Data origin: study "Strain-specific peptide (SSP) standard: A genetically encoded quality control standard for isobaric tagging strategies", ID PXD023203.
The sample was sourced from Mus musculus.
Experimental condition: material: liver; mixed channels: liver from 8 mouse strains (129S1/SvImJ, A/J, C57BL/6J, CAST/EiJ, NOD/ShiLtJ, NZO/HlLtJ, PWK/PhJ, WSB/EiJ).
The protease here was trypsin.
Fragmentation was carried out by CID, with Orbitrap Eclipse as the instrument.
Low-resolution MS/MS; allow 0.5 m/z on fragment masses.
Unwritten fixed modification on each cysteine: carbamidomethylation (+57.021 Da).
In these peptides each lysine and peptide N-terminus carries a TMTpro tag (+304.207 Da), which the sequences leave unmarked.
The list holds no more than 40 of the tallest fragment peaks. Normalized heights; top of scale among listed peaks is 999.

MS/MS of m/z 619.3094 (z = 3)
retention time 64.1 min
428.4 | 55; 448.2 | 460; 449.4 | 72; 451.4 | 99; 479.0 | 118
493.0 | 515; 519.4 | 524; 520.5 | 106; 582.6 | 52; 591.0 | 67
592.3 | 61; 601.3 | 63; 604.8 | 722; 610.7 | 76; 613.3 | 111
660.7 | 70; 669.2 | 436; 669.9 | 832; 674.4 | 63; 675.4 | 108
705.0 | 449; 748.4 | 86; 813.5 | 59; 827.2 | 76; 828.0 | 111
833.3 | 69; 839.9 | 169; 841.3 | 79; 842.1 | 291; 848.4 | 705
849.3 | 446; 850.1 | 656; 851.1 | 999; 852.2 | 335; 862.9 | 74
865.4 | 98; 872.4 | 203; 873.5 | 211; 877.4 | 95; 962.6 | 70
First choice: VDGVSAEPTPESWR with a sodium ion in place of a proton (+21.982 Da); the site is not settled (0.40)
Measured neutral mass: 1854.906 Da
Ion assignments: {"y3": 448.2, "y5": 674.4, "y7": 872.4, "y12++": 669.2, "b2": 519.4, "b4": 675.4, "b6": 833.3, "b7++": 493.0, "b11++": 705.0, "b12++": 748.4, "b13++": 841.3, "precursor-H2O+++": 613.3, "b2 isotope": 520.5}